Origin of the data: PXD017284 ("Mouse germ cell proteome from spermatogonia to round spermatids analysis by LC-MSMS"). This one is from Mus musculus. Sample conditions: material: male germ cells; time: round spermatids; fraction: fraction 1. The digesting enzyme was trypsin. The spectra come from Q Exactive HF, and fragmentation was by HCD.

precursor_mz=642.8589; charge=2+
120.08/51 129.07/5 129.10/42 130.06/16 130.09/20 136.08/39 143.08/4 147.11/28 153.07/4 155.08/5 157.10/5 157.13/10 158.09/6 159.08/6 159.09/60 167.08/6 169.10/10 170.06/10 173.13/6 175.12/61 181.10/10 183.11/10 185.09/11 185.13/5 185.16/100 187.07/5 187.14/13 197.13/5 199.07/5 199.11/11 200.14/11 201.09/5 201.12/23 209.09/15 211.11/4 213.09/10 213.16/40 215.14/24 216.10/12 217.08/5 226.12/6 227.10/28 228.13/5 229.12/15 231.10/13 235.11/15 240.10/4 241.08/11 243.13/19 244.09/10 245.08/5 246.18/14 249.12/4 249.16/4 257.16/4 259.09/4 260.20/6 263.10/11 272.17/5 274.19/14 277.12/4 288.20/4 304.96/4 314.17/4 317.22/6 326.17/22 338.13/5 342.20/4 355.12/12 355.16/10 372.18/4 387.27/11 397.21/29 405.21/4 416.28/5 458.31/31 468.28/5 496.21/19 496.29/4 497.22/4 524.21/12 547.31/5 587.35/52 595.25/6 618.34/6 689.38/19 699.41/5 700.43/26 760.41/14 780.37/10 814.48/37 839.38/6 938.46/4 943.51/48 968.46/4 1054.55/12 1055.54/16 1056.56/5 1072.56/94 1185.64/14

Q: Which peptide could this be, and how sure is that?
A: VLEENLEAIVR 99%

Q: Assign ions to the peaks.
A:
- 158.09: y1-NH3+
- 175.12: y1+
- 185.16: a2+
- 213.16: b2+
- 257.16: y2-NH3+
- 274.19: y2+
- 314.17: int LEA
- 342.20: b3+
- 372.18: int LEE
- 387.27: y3+
- 458.31: y4+
- 587.35: y5+
- 700.43: y6+
- 814.48: y7+
- 943.51: y8+
- 1054.55: y9-H2O+
- 1055.54: y9-NH3+
- 1072.56: y9+
- 1185.64: y10+

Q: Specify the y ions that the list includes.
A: y1, y2, y3, y4, y5, y6, y7, y8, y9 and y10.

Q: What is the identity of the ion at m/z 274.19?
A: m/z 274.19 is due to y2+, that is, the last 2 residues (VR), charge 1+.